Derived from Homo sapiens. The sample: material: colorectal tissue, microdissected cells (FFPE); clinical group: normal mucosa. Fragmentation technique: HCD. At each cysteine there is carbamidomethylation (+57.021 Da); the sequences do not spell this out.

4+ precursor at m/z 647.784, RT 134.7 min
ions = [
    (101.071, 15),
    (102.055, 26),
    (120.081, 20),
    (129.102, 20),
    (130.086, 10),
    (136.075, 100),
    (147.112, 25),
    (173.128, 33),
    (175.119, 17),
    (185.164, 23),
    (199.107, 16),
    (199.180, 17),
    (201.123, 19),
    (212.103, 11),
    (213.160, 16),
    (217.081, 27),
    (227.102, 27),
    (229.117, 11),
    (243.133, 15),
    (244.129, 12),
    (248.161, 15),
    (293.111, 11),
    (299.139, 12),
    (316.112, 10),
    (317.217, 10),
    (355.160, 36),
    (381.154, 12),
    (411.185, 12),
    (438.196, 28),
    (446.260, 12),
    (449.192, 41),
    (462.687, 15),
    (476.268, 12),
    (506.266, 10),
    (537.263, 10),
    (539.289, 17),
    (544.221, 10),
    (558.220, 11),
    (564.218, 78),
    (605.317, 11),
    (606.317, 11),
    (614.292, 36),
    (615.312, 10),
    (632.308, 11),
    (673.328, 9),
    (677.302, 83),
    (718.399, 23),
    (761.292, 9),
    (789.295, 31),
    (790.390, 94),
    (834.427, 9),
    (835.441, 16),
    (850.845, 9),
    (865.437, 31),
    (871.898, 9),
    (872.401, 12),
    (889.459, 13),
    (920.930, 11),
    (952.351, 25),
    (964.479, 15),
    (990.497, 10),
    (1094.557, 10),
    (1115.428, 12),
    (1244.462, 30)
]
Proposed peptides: {"GCYHN[Deamidated]GVYYEPEQTVLIDNCR": "very strong"}
Mods: deamidation on N5 | Theoretical neutral mass: 2587.1108 Da | Backbone bonds with an ion: 11 of 20 | Protein match: IgGFc-binding protein (FCGBP, Q9Y6R7) | Neutral mass: 2587.107 Da
Marked peaks:
101.071	Imm-Q
102.055	Imm-E
136.075	Imm-Y
173.128	int TV-CO
175.119	y1
185.164	int VL-CO
199.107	int EP-CO
201.123	int TV
213.160	int VL
227.102	int EP
229.117	int ID
293.111	int YE
355.160	int PEQ
449.192	y3
558.220	b9 2+
564.218	y4
615.312	y10-H2O 2+
677.302	y5
789.295	b7
790.390	y6
889.459	y7
952.351	b8
990.497	y8
1115.428	b9
1244.462	b10